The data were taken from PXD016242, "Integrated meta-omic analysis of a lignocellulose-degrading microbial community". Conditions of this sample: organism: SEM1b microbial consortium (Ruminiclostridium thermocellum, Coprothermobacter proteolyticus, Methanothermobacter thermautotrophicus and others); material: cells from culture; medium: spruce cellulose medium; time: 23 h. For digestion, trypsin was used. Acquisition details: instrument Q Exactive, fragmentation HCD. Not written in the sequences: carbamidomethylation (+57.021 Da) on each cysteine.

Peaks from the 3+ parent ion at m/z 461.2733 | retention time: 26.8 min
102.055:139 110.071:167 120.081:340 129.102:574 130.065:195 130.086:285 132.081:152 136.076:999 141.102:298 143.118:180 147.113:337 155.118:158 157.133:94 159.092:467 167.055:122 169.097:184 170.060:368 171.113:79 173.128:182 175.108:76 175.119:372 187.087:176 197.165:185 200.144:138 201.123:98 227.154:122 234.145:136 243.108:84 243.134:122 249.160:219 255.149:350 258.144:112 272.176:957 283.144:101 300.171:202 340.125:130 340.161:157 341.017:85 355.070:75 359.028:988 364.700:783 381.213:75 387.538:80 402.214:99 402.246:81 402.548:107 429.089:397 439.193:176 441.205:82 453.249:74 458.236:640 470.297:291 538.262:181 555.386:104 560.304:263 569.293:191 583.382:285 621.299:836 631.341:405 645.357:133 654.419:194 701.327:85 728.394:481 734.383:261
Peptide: KVELLAPAGNLEK, probability 0.99
Formula: C62H108N16O19; Monoisotopic mass: 1380.7977 Da; Precursor mass error: +0.3 ppm; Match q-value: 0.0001; Source protein: Peptidase U32 (Cthe_1010, A3DE63); Residues whose order the peaks leave open: K1-L4, G9-E12
Peak assignments:
102.055 139 Imm-E
110.071 167 ?
120.081 340 ?
129.102 574 y1-H2O+
130.065 195 ?
130.086 285 y1-NH3+
132.081 152 ?
136.076 999 ?
141.102 298 ?
143.118 180 ?
147.113 337 y1+
155.118 158 ?
157.133 94 ?
159.092 467 ?
167.055 122 ?
169.097 184 ?
170.060 368 ?
171.113 79 ?
173.128 182 ?
175.108 76 ?
175.119 372 ?
187.087 176 ?
197.165 185 ?
200.144 138 ?
201.123 98 ?
227.154 122 ?
234.145 136 ?
243.108 84 internal AGN
243.134 122 ?
249.160 219 ?
255.149 350 ?
258.144 112 y2-H2O+
272.176 957 ?
283.144 101 ?
300.171 202 ?
340.125 130 ?
340.161 157 internal PAGN
341.017 85 ?
355.070 75 ?
359.028 988 ?
364.700 783 y7++
381.213 75 ?
387.538 80 ?
402.214 99 ?
402.246 81 ?
402.548 107 ?
429.089 397 ?
439.193 176 ?
441.205 82 ?
453.249 74 internal PAGNL
458.236 640 ?
470.297 291 b4+
538.262 181 ?
555.386 104 a5+
560.304 263 y5+
569.293 191 ?
583.382 285 b5+
621.299 836 ?
631.341 405 y6+
645.357 133 ?
654.419 194 b6+
701.327 85 ?
728.394 481 y7+
734.383 261 ?